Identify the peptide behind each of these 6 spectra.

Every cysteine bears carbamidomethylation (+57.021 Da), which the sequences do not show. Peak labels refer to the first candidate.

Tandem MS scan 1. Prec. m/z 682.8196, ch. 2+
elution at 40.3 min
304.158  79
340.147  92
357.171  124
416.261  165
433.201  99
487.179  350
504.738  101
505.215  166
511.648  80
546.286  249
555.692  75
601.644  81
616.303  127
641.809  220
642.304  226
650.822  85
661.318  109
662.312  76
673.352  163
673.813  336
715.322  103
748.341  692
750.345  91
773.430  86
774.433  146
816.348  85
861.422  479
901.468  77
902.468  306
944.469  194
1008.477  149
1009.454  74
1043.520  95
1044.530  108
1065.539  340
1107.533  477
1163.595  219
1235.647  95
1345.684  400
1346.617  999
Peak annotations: y2 (304.16) | y3 (433.20) | y4 (546.29) | y5 (661.32) | y6 (748.34) | y7 (861.42) | y8 (1008.48) | y8++ (504.74) | y9 (1107.53) | b3 (357.17) | y8-CH4SO (944.47) | b3-NH3 (340.15) | b4-NH3 (487.18) | parent-CH4SO++ (650.82) | parent-H2O++ (673.81)
Sequences that fit:
1. QEVM[Oxidation]ISDLEER (secure)
Precursor error: -3.1 ppm
Backbone bonds with an ion: 8 of 10
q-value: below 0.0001
Organism: Bos taurus
Precursor neutral mass: 1363.625 Da
Residues whose order the peaks leave open: Q1-E2, E10-R11

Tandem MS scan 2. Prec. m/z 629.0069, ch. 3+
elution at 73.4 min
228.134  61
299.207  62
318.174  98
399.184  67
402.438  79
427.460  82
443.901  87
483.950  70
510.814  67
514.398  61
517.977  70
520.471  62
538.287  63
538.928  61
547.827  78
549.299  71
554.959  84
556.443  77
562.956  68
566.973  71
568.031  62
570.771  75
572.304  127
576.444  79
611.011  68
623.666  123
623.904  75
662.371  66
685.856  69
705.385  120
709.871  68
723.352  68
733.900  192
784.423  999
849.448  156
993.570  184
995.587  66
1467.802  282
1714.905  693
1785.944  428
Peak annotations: y14++ (705.39) | y15++ (733.90) | y16++ (784.42) | y17 (1714.91) | y17+++ (572.30) | y18 (1785.94) | y17-NH3++ (849.45) | internal QV (228.13)
Sequences that fit:
1. VAFTGSTEVGHLIQVAAGK (probable)
Precursor error: -6.2 ppm
Backbone bonds with an ion: 5 of 18
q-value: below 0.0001
Organism: Bos taurus
Precursor neutral mass: 1883.999 Da
Residues whose order the peaks leave open: S6-K19

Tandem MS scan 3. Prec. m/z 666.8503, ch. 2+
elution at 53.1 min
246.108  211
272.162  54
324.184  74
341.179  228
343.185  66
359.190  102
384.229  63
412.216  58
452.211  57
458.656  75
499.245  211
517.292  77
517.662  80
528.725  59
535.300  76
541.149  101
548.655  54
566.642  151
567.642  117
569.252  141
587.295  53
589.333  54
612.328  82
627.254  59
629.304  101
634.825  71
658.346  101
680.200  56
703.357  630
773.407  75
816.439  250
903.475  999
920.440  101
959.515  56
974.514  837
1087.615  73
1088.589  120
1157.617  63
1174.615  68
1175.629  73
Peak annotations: y4 (517.29) | y6 (703.36) | y7 (816.44) | y8 (903.48) | y9 (974.51) | y11 (1174.62) | b3 (246.11) | b4 (359.19) | y10-H2O++ (535.30) | y11-NH3 (1157.62) | b4-H2O (341.18) | b5-H2O (412.22) | b6-H2O (499.25) | b7-H2O (612.33) | parent-NH3++ (658.35)
Sequences that fit:
1. SASLASIDAELQK (secure)
Precursor error: -5.4 ppm
Backbone bonds with an ion: 7 of 12
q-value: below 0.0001
Organism: Bos taurus
Precursor neutral mass: 1331.686 Da
Residues whose order the peaks leave open: S1-A2, D8-A9, E10-K13

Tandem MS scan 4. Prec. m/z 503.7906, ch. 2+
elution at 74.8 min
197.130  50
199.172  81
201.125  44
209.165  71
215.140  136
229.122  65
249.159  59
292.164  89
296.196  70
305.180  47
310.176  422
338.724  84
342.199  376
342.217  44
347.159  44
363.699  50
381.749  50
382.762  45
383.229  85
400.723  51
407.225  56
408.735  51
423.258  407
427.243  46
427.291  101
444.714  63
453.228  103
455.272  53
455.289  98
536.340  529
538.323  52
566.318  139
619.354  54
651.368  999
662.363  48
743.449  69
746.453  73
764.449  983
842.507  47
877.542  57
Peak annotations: y2 (310.18) | y3 (423.26) | y4 (536.34) | y5 (651.37) | y6 (764.45) | y7 (877.54) | y2-H2O (292.16) | y6-H2O (746.45) | b4-H2O (453.23) | b5-H2O (566.32) | a2 (215.14) | internal LLD (342.20)
Sequences that fit:
1. ELLDLLYK (secure)
Precursor error: -7.9 ppm
Backbone bonds with an ion: 6 of 7
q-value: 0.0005
Organism: Bos taurus
Precursor neutral mass: 1005.567 Da
Residues whose order the peaks leave open: Y7-K8

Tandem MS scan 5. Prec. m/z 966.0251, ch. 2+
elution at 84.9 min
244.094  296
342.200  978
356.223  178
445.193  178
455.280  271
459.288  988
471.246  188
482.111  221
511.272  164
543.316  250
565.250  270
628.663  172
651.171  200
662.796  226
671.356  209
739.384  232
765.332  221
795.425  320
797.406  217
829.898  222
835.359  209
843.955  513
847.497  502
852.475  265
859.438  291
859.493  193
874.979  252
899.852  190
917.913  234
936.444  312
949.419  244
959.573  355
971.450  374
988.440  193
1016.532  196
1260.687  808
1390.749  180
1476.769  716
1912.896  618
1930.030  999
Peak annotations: y4 (459.29) | y7 (847.50) | y11 (1260.69) | y13 (1476.77) | y14++ (795.43) | b3 (342.20) | b4 (455.28) | b6 (671.36) | b9 (971.45)
Sequences that fit:
1. VEILSEGNELQFIQLAK (probable)
Precursor error: -2.8 ppm
Backbone bonds with an ion: 6 of 16
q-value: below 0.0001
Organism: Bos taurus
Precursor neutral mass: 1930.036 Da
Residues whose order the peaks leave open: V1-I3, S5-E6, G7-E9, Q11-I13, Q14-K17

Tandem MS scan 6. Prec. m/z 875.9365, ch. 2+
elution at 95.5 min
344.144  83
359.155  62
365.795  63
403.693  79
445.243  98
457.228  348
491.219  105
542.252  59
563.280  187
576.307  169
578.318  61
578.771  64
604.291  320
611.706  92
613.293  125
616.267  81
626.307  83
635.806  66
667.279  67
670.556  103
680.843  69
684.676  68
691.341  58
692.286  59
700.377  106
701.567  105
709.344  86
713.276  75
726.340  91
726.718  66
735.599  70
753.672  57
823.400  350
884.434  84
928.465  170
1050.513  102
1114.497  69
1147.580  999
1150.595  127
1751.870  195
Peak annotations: y5 (563.28) | y6 (726.34) | y7 (823.40) | y9 (1050.51) | y10 (1147.58) | b4 (457.23) | b5 (604.29) | b8 (928.47) | y7-NH3++ (403.69) | internal DLD (344.14)
Sequences that fit:
1. LDLDFPNLPYLMDGK (probable)
Precursor error: -3.6 ppm
Backbone bonds with an ion: 6 of 14
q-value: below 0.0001
Organism: Bos taurus
Precursor neutral mass: 1749.858 Da
Residues whose order the peaks leave open: L1-D4, N7-L8, L11-K15

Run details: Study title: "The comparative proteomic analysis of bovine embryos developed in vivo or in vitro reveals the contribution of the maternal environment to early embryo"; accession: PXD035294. Sample species: Bos taurus. Cleaved with trypsin. The instrument in this experiment was timsTOF.